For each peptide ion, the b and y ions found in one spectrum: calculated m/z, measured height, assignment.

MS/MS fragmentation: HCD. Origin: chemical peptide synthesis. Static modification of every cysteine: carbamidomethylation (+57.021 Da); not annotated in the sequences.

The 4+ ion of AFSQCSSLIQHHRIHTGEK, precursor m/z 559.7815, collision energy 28
147.113,22.0 y1
219.113,31.7 b2
489.267,8.8 y8++
518.253,5.0 b13+++
548.297,26.7 y14+++
557.797,8.4 y9++
571.283,7.6 y5
601.634,36.6 b15+++
601.641,36.6 y15+++
621.826,15.5 y10++
644.327,15.8 y16+++
673.338,100.0 y17+++
678.368,17.5 y11++
684.367,6.6 y6
722.360,12.8 y18+++
734.910,7.9 y12++
778.426,17.9 y13++
821.942,42.9 y14++
901.947,75.5 b15++
901.958,75.5 y15++

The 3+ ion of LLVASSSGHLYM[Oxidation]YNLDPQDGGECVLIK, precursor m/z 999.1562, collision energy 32
147.113,31.7 y1
227.175,76.2 b2
260.197,20.9 y2
326.244,21.5 b3
373.281,15.0 y3
608.306,60.4 y11++
632.380,11.5 y5
638.324,8.8 b12++
776.877,7.2 b14++
852.457,21.1 b9
875.466,43.7 y8
965.541,14.3 b10
990.492,60.0 y9
1118.551,48.0 y10
1128.605,14.8 b11
1141.035,21.4 y19++
1215.604,100.0 y11
1275.640,16.1 b12
1330.631,12.9 y12
1443.715,8.7 y13
1552.746,11.3 b14
1780.857,17.0 b16

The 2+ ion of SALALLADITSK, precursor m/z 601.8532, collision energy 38
147.113,17.8 y1
159.076,50.1 b2
234.145,28.7 y2
272.160,100.0 b3
335.193,62.0 y3
343.198,48.7 b4
448.277,34.0 y4
456.282,14.8 b5
563.304,28.9 y5
569.366,3.2 b6
634.341,63.2 y6
747.425,66.4 y7
860.509,52.4 y8
931.546,44.2 y9
1044.630,5.6 y10

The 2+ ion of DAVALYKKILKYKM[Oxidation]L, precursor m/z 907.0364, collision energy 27
187.071,15.3 b2
279.137,22.0 y2
286.140,39.8 b3
357.177,58.9 b4
407.232,29.3 y3
470.261,29.9 b5
570.296,26.5 y4
622.392,6.2 b11++
633.324,13.0 b6
672.410,9.0 y10++
698.391,23.4 y5
703.924,17.6 b12++
728.952,12.3 y11++
764.470,15.3 y12++
767.971,100.0 b13++
811.475,16.6 y6
814.004,8.8 y13++
841.489,37.4 b14++
889.514,25.1 b8
924.559,17.8 y7
1002.598,24.4 b9
1052.654,23.2 y8
1115.682,25.7 b10
1180.749,16.2 y9
1243.777,13.3 b11
1343.812,15.3 y10
1406.841,7.9 b12

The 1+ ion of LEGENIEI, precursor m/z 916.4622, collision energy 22
243.134,6.8 b2
300.155,2.4 b3
429.198,4.6 b4
488.271,9.1 y4
543.241,42.3 b5
656.325,100.0 b6
674.336,8.7 y6
785.368,66.8 b7
803.378,4.0 y7

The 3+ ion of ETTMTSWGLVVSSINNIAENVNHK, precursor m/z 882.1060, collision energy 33
147.113,18.0 y1
231.098,17.6 b2
284.172,22.0 y2
332.145,40.8 b3
398.215,41.4 y3
497.283,23.3 y4
576.791,11.4 y10++
611.326,29.5 y5
740.369,24.0 y6
769.900,11.0 y14++
811.406,100.0 y7
819.434,11.3 y15++
904.487,35.4 y17++
924.490,24.2 y8
997.526,22.4 y18++
1038.533,32.5 y9
1152.576,53.7 y10
1265.660,17.2 y11
1352.692,25.1 y12
1439.724,55.9 y13
1538.792,30.9 y14

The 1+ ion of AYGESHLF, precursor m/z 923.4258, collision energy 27
292.129,3.9 b3
416.229,29.8 y3
503.261,18.6 y4
645.263,80.1 b6
689.325,12.9 y6
758.347,100.0 b7
852.389,6.3 y7

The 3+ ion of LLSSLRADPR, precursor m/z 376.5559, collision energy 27
175.119,6.2 y1
227.175,4.6 b2
272.172,100.0 y2
314.207,0.2 b3
364.214,0.1 y6++
371.235,0.1 b7++
407.730,0.4 y7++
451.246,5.4 y8++
458.236,0.2 y4
507.788,2.7 y9++

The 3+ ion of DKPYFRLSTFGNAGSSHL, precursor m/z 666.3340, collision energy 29
132.102,21.0 y1
244.129,15.3 b2
269.161,14.3 y2
341.182,1.2 b3
343.167,1.2 y7++
356.193,4.1 y3
443.225,2.8 y4
460.753,1.1 b7++
500.246,9.4 y5
504.245,1.1 b4
571.283,4.2 y6
628.327,10.7 b10++
656.838,4.6 b11++
673.844,2.4 y13++
685.326,3.0 y7
713.859,1.7 b12++
742.348,6.3 y8
747.378,6.5 y14++
821.405,7.3 b15++
828.910,8.3 y15++
877.436,100.0 y16++
1077.496,1.8 y11